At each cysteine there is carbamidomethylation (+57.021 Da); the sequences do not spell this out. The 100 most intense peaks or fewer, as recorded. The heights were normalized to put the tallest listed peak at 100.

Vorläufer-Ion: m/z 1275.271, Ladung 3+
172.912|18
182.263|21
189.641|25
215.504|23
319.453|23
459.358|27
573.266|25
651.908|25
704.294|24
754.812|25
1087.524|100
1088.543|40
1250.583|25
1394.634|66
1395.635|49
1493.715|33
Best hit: AEASDVANAILDGTDAIMLSAETAVGSYPVDAVGQMDR
P(correct): 60%
Matched peaks: 1087.524 is y10, 1250.583 is y11 +Y, 1394.634 is y13 +GS, 1493.715 is y14 +V, 1395.635 is y13 isotope

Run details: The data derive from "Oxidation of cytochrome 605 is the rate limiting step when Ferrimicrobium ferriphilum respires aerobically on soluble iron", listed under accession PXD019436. The specimen is from Ferrimicrobium acidiphilum DSM 19497. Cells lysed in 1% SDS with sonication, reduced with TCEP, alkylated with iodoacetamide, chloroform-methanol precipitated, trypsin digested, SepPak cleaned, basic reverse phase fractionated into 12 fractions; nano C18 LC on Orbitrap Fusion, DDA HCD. Sample conditions: strain: DSM 19497; material: cells. The peptides come from proteins digested with trypsin. Mass spectrometer Orbitrap Fusion, fragmentation HCD.